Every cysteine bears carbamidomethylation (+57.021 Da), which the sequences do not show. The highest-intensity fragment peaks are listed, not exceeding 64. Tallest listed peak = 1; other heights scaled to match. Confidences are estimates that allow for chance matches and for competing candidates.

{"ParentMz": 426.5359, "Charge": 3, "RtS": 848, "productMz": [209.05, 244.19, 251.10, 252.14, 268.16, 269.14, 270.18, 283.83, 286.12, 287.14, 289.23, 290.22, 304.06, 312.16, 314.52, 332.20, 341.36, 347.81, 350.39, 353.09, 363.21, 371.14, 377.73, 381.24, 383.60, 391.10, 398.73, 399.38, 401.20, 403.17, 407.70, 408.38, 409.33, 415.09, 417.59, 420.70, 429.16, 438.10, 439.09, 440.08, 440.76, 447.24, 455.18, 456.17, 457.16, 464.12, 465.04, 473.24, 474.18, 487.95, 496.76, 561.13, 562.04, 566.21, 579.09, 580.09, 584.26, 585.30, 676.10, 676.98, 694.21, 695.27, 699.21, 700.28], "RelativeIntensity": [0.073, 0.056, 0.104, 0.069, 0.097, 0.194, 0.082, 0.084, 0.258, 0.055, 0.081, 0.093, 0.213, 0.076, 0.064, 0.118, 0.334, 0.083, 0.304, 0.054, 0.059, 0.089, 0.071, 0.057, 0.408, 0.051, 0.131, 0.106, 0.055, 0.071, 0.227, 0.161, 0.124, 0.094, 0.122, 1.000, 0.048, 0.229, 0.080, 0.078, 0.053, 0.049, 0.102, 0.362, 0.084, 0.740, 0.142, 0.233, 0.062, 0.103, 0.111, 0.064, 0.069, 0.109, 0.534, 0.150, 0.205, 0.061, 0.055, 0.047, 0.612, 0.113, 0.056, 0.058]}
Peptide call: ERLGKDDCER 0.99
Modified residues: only the fixed ones
Mass error: +2.2 ppm
Intensity explained: 65%
Bonds covered: 7 of 9
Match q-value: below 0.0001
Precursor neutral mass: 1276.586 Da
Residues the ladder does not order: L3-G4, E9-R10
Interpreted peaks: 286.12 b2, 290.22 y4++, 304.06 y2, 341.36 b6-H2O++, 347.81 y5++, 350.39 b6++, 371.14 a3, 381.24 b3-H2O, 383.60 y9+++, 398.73 b7-H2O++, 407.70 b7++, 420.70 p-H2O+++, 456.17 b4, 457.16 b4 isotope, 464.12 y3, 465.04 y3 isotope, 496.76 y8++, 561.13 y4-H2O, 579.09 y4, 580.09 y4 isotope, 584.26 b5, 585.30 b5 isotope, 694.21 y5, 695.27 y5 isotope, 699.21 b6

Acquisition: Species of origin: Bacillus subtilis subsp. subtilis NCIB 3610 = ATCC 6051 = DSM 10. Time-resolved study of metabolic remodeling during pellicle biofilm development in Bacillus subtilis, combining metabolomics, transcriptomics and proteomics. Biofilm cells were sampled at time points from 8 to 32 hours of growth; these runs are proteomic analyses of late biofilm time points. Conditions of this sample: strain: NCIB 3610; material: pellicle biofilm cells; time: 32 h. Enzyme: trypsin. How were the ions fragmented? By HCD. Fragments were measured at unit resolution, so match them within 0.5 m/z.